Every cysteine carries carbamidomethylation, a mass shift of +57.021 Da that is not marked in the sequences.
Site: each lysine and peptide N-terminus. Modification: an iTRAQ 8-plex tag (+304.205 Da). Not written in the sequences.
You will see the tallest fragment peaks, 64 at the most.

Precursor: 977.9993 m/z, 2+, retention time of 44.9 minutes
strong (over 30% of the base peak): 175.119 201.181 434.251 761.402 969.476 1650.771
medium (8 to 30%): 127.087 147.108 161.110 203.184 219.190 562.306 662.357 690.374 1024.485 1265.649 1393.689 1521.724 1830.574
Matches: {"EQQAAVTSSIMQAMR": 0.90}
Modifications: only the fixed ones; Molecular formula: C73[13C]7H139N24[15N]O27S2; Mass error: -4.0 ppm; Share of listed intensity explained: 63%; Bond coverage: 6 of 14; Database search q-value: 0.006; Precursor neutral mass: 1953.984 Da
Fragment matches: 175.12 y1 | 434.25 b1 | 562.31 b2 | 690.37 b3 | 761.40 b4 | 969.48 prec-NH3^2 | 1024.49 y9 | 1265.65 y12 | 1393.69 y13 | 1521.72 y14

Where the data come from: The protein sample was treated with trypsin for digestion. Note that the instrument was Q Exactive.